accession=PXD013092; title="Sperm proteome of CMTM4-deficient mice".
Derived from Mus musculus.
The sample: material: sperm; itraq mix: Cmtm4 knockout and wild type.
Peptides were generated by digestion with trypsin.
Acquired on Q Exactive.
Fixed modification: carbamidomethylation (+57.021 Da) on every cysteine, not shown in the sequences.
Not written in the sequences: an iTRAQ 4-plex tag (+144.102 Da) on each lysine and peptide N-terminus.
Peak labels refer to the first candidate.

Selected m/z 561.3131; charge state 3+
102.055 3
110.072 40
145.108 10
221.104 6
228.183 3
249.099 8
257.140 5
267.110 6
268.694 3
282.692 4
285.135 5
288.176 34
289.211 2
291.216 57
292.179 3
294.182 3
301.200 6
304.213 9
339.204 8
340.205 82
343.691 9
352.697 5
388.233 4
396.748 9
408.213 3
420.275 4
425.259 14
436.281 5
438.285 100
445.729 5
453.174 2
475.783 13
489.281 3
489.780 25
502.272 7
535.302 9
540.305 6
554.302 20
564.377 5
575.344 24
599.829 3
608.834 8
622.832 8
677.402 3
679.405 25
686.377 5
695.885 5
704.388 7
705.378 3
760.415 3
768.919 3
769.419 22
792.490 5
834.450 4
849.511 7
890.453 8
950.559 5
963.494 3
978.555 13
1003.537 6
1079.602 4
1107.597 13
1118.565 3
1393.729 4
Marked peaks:
mz,ion
291.216,y1 +K
438.285,y2 +F
575.344,y3 +H
288.176,y3(2+)
704.388,y4 +E
352.697,y4(2+)
890.453,y6 +GE
445.729,y6(2+)
1003.537,y7 +L
502.272,y7(2+)
1118.565,y8 +D
695.885,y9(2+) +K
292.179,b1 +F
564.377,b2 +K
282.692,b2(2+)
679.405,b3 +D
340.205,b3(2+)
792.490,b4 +L
396.748,b4(2+)
849.511,b5 +G
425.259,b5(2+)
978.555,b6 +E
489.780,b6(2+)
1107.597,b7 +E
554.302,b7(2+)
622.832,b8(2+) +H
420.275,y2-H2O
686.377,y4-H2O
343.691,y4-H2O(2+)
408.213,y5-H2O(2+)
388.233,b4-NH3(2+)
950.559,a6
1079.602,a7
249.099,EH-H2O internal
257.140,HF-CO internal
267.110,EH internal
285.135,HF internal
453.174,GEEH internal
102.055,imm(E)
110.072,imm(H)
Match: FKDLGEEHFK
P(correct): 99%
PTMs: only the fixed ones
Monoisotopic mass: 1680.9201 Da
Backbone bonds with an ion: 9 of 9
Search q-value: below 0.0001
Source protein: Albumin (ALB, P02769)
Organism: Bos taurus
Observed mass: 1680.917 Da
Residues whose order the peaks leave open: none